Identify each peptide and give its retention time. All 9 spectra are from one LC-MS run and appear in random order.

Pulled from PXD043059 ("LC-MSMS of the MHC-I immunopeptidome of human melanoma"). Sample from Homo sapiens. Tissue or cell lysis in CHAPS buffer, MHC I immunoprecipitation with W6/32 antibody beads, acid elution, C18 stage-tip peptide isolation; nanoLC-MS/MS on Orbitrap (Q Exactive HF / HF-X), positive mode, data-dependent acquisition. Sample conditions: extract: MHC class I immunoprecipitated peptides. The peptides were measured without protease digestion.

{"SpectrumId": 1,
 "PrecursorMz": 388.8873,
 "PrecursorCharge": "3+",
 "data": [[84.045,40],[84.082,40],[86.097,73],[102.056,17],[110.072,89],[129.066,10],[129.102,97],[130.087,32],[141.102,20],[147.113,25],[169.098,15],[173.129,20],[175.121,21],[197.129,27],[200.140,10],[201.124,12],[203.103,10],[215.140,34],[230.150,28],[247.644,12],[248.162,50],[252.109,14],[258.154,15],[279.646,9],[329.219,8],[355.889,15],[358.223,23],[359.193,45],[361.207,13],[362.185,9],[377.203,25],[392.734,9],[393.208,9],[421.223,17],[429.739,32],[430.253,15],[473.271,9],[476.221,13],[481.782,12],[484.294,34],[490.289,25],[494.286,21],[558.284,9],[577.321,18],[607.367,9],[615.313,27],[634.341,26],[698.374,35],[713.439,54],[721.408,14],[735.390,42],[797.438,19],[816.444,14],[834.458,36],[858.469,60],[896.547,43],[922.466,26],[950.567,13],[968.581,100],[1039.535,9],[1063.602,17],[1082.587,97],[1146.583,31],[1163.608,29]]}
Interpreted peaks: y1 +K = 147.113, y2 +T = 248.162, y3 +E = 377.203, y4 +L = 490.289, y5 +S = 577.321, y6 +G = 634.341, y7 +T = 735.390, y8 +V = 834.458, y9 2+ +K = 481.782, y10 +T = 1063.602, b2 +TT = 203.103, y1-H2O = 129.102, y1-NH3 = 130.087, y2-H2O = 230.150, y3-H2O = 359.193, y8-H2O = 816.444, y9-NH3 2+ = 473.271, internal-TKV = 329.219, Imm-E-H2O = 84.045, Imm-K-NH3 = 84.082, Imm-L/I = 86.097, Imm-E = 102.056
Potential peptides:
1. TTKVTGSLETK | 99%
RT: 25.7 min

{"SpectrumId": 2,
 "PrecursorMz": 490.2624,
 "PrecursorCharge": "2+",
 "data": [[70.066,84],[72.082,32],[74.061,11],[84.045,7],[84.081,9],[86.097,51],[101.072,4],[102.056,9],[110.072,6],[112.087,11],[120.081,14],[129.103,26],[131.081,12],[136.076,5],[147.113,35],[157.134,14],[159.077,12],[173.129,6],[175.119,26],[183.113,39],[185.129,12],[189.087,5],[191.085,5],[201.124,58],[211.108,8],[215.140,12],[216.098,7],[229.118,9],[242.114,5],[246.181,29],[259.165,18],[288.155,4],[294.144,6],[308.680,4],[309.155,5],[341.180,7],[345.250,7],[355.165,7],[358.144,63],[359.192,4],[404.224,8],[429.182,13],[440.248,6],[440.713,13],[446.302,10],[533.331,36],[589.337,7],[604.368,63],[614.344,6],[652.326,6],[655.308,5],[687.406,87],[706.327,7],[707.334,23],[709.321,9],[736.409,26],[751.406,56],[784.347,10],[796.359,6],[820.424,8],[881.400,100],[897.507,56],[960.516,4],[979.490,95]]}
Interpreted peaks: y1 +K = 147.113, y2 +V = 246.181, y3 +V = 345.250, y4 +T = 446.302, y5 +S = 533.331, y6 +A = 604.368, y7 +M(ox) = 751.406, b2 +EV = 229.118, y1-H2O = 129.103, y4-NH3 2+ = 215.140, y7-CH4SO = 687.406, b2-H2O = 211.108, b3-H2O = 358.144, b4-H2O = 429.182, a1 = 102.056, a2 = 201.124, internal-STV = 288.155, internal-ASTV = 359.192, Imm-V = 72.082, Imm-T = 74.061, Imm-E-H2O = 84.045, Imm-K-NH3 = 84.081
Potential peptides:
1. EVM(ox)ASTVVK | 99%
RT: 32.7 min

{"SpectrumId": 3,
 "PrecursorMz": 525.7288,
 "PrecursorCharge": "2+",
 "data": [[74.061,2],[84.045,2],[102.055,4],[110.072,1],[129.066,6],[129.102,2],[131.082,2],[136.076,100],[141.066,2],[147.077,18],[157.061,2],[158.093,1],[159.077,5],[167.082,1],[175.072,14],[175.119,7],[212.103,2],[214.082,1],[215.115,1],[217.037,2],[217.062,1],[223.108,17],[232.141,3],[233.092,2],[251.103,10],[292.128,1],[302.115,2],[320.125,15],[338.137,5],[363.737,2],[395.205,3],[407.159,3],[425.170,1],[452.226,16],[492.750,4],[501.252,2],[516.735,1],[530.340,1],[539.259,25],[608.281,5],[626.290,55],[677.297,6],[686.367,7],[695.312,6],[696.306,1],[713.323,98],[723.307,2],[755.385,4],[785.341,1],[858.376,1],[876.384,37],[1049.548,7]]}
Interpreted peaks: y1 +R = 175.119, y2 +G = 232.141, y3 +Y = 395.205, y4 +G = 452.226, y5 +S = 539.259, y6 +S = 626.290, y7 +S = 713.323, y8 +Y = 876.384, b2 +SS = 175.072, b3 +Y = 338.137, b4 +S = 425.170, y1-NH3 = 158.093, y2-NH3 = 215.115, y6-H2O = 608.281, y7-H2O = 695.312, y8-H2O = 858.376, b2-H2O = 157.061, b3-H2O = 320.125, b4-H2O = 407.159, a2 = 147.077, internal-SY-CO = 223.108, internal-SY-H2O = 233.092, internal-SY = 251.103, Imm-Y = 136.076
Potential peptides:
1. SSYSSSGYGR | 99%
RT: 23.7 min

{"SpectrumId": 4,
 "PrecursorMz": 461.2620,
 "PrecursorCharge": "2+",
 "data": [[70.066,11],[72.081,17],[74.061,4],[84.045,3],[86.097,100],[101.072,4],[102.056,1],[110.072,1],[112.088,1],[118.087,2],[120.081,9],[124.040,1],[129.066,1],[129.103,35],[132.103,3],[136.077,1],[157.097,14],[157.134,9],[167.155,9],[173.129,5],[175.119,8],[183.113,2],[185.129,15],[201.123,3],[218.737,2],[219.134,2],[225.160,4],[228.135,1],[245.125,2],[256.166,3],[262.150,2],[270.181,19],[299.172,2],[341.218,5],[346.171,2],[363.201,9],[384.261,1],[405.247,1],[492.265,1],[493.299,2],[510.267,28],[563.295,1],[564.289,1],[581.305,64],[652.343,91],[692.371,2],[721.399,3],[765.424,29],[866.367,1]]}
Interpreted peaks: y1 +R = 175.119, y2 +S = 262.150, y3 +T = 363.201, y4 +F = 510.267, y5 +A = 581.305, y6 +A = 652.343, y7 +I = 765.424, b2 +GV = 157.097, b3 +I = 270.181, b4 +A = 341.218, y2-NH3 = 245.125, y3-NH3 = 346.171, y5-H2O = 563.295, a2 = 129.103, internal-IA-CO = 157.134, internal-IA = 185.129, internal-IAA = 256.166, Imm-V = 72.081, Imm-T = 74.061, Imm-L/I = 86.097, Imm-R-NH3 = 112.088, Imm-F = 120.081
Potential peptides:
1. GVIAAFTSR | 99%
RT: 58.7 min

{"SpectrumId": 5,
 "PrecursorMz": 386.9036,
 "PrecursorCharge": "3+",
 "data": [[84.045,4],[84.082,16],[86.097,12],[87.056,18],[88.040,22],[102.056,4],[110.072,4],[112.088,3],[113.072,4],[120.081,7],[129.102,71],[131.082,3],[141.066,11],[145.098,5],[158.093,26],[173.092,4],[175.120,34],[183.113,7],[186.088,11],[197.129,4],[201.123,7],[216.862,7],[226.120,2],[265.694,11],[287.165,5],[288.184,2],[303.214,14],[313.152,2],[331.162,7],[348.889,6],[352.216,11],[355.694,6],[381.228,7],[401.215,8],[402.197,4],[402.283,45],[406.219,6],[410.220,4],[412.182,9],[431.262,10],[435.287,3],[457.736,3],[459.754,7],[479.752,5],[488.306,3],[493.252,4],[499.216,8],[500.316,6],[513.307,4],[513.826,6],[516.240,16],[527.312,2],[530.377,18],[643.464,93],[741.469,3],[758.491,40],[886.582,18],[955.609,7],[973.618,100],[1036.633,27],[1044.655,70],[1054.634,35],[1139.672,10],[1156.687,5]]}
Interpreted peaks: y1 +R = 175.120, y2 +K = 303.214, y3 +V = 402.283, y4 +K = 530.377, y4 2+ = 265.694, y5 +L = 643.464, y6 +D = 758.491, y7 +K = 886.582, y8 +S = 973.618, y9 +A = 1044.655, y9 3+ = 348.889, b2 +NA = 186.088, b4 +SK = 401.215, b5 +D = 516.240, y6-NH3 = 741.469, y7-NH3 2+ = 435.287, y8-H2O = 955.609, y9-H2O 2+ = 513.826, b5-NH3 = 499.216, a1 = 87.056, a2 = 158.093, precursor-NH3 3+ = 381.228, internal-SKD-H2O = 313.152, internal-SKD = 331.162, internal-ASKD = 402.197, Imm-K-NH3 = 84.082, Imm-L/I = 86.097, Imm-D = 88.040, Imm-R-NH3 = 112.088
Potential peptides:
1. NASKDLKVKR | 99%
RT: 14.4 min

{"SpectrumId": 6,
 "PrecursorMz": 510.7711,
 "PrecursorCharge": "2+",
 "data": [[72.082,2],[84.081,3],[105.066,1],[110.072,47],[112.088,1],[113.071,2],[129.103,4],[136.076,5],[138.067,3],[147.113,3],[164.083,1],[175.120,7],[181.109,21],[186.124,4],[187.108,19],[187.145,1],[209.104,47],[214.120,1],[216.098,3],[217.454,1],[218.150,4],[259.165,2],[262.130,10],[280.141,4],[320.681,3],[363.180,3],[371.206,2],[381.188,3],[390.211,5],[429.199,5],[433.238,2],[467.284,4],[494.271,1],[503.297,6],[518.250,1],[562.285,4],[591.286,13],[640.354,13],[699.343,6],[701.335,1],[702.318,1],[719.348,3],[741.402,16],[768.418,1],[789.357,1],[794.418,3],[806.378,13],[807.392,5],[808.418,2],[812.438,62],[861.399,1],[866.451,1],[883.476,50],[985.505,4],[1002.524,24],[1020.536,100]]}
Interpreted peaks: y1 +R = 175.120, y3 +TN = 390.211, y4 +I = 503.297, y5 +H = 640.354, y5 2+ = 320.681, y6 +T = 741.402, y6 2+ = 371.206, y7 +A = 812.438, y8 +A = 883.476, b2 +HA = 209.104, b3 +A = 280.141, b4 +T = 381.188, b5 +H = 518.250, y8-NH3 = 866.451, y8-H2O 2+ = 433.238, b3-H2O = 262.130, b4-H2O = 363.180, a2 = 181.109, precursor = 1020.536, internal-TN = 216.098, Imm-H = 110.072, Imm-R-NH3 = 112.088
Potential peptides:
1. HAATHITNR | 99%
RT: 11.6 min

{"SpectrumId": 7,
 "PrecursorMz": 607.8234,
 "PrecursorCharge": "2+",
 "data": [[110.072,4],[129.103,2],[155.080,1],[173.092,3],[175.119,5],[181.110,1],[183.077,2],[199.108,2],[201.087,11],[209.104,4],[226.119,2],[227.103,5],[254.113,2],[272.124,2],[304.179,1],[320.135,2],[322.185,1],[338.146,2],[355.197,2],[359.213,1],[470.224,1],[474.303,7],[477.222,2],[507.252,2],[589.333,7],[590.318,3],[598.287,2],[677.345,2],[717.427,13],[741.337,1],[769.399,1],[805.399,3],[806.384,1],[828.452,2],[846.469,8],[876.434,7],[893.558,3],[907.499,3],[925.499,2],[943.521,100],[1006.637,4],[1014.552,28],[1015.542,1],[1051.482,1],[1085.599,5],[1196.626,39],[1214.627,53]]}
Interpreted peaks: y1 +R = 175.119, y4 +TVV = 474.303, y5 +D = 589.333, y6 +K = 717.427, y6 2+ = 359.213, y7 +E = 846.469, y8 +P = 943.521, y9 +A = 1014.552, y10 +A = 1085.599, b2 +EA = 201.087, b3 +A = 272.124, b7 = 741.337, y7-H2O = 828.452, b2-H2O = 183.077, b3-H2O = 254.113, a2 = 173.092, internal-PE-CO = 199.108, internal-PE = 227.103, internal-PEK = 355.197, internal-PEKD = 470.224
Potential peptides:
1. EAAPEKDTVVR | 99%
Likely co-fragmented peptide: EAHAQSIGMNR (2+), giving b3 = 338.146, y4 = 477.222, y6 = 677.345, y7 = 805.399, y8 = 876.434
RT: 25.8 min

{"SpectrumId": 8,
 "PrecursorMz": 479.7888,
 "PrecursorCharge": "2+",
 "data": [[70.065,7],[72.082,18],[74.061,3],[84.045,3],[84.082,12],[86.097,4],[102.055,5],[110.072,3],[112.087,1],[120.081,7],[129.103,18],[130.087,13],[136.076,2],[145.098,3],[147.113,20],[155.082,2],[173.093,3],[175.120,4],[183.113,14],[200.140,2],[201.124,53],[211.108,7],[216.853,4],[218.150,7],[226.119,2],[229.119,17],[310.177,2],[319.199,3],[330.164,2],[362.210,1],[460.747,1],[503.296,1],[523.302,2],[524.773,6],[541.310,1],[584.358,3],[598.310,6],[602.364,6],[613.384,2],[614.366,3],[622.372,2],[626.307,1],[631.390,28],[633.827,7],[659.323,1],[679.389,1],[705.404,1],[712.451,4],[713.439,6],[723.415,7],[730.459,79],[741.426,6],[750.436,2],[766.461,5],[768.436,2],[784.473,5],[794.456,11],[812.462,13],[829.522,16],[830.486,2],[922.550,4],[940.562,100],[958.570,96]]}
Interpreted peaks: y1 +K = 147.113, y2 +A = 218.150, y3 +T = 319.199, y6 +GRV = 631.390, y7 +V = 730.459, y8 +V = 829.522, b2 +EV = 229.119, b5 +VGR = 541.310, b7 +VT = 741.426, b8 +A = 812.462, y1-H2O = 129.103, y1-NH3 = 130.087, y2-H2O = 200.140, y6-H2O = 613.384, y6-NH3 = 614.366, y7-H2O = 712.451, y7-NH3 = 713.439, b2-H2O = 211.108, b3-H2O = 310.177, b5-H2O = 523.302, b6-H2O = 622.372, b7-H2O = 723.415, b7-H2O 2+ = 362.210, b8-H2O = 794.456, a1 = 102.055, a2 = 201.124, a8 = 784.473, precursor = 958.570, internal-TA-CO = 145.098, internal-TA-H2O = 155.082, internal-TA = 173.093, Imm-V = 72.082, Imm-T = 74.061, Imm-E-H2O = 84.045, Imm-K-NH3 = 84.082, Imm-R-NH3 = 112.087
Potential peptides:
1. EVVGRVTAK | 99%
RT: 23.7 min

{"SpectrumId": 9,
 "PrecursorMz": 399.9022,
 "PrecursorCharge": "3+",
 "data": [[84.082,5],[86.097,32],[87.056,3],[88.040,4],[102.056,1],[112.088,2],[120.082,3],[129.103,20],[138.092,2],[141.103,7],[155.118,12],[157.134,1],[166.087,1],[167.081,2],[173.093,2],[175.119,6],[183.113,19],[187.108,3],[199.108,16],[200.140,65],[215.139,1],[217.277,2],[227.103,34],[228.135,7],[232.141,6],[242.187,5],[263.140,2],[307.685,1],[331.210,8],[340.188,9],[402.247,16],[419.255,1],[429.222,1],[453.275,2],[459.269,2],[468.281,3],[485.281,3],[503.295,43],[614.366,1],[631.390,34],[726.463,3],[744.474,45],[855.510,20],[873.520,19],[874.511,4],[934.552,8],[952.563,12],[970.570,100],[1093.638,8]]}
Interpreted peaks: y1 +R = 175.119, y2 +G = 232.141, y3 +V = 331.210, y4 +A = 402.247, y5 +T = 503.295, y6 +K = 631.390, y7 +L = 744.474, y8 +E = 873.520, y9 +P = 970.570, b2 +NL = 228.135, y5-H2O = 485.281, y6-NH3 = 614.366, y6-NH3 2+ = 307.685, y7-H2O = 726.463, y8-H2O = 855.510, y9-H2O = 952.563, a1 = 87.056, a2 = 200.140, internal-TA = 173.093, internal-PE-CO = 199.108, internal-PE = 227.103, internal-LK = 242.187, internal-LPE = 340.188, internal-LPEL = 453.275, internal-PELK = 468.281, Imm-K-NH3 = 84.082, Imm-L/I = 86.097, Imm-E = 102.056, Imm-R-NH3 = 112.088
Potential peptides:
1. NLPELKTAVGR | 99%
RT: 50.3 min